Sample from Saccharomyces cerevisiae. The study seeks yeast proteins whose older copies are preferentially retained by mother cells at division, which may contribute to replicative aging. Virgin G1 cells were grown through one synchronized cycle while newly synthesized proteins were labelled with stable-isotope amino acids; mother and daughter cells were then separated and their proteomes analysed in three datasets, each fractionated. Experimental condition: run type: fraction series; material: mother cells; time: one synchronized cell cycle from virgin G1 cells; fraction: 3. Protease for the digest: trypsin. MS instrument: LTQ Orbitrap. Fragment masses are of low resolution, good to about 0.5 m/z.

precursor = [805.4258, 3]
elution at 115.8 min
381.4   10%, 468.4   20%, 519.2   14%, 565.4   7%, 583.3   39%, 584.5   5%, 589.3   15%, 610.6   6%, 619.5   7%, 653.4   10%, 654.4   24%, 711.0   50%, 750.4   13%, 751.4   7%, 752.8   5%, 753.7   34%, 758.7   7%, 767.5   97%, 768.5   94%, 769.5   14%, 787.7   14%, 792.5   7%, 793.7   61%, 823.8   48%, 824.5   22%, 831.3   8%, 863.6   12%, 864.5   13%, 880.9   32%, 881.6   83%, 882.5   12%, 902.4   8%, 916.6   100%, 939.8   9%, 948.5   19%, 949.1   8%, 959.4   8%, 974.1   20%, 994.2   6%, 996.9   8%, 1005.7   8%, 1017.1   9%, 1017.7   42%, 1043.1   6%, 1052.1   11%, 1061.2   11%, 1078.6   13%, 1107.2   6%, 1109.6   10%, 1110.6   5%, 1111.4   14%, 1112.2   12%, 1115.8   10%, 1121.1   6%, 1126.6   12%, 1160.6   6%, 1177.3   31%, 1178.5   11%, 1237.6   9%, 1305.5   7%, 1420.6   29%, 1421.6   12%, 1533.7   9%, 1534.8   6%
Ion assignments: [(787.7, "y7"), (1177.3, "y10"), (589.3, "y10²⁺"), (823.8, "y14²⁺"), (880.9, "y15²⁺"), (767.5, "y21³⁺"), (583.3, "b6"), (654.4, "b7"), (1237.6, "b12"), (619.5, "b12²⁺"), (1160.6, "y10-NH3"), (565.4, "b6-H2O"), (610.6, "b12-H2O²⁺"), (750.4, "b14²⁺ or b8-H2O"), (916.6, "y8 or y16²⁺"), (1178.5, "y10 isotope")]
Sequences that fit:
  DAVLAIANVDVRNFEQVENAVK (confidence 90%)
Chemical formula: C105H172N30O35 | Monoisotopic mass: 2413.2601 Da | Mass error: -1.9 ppm | Bonds covered: 6 of 21 | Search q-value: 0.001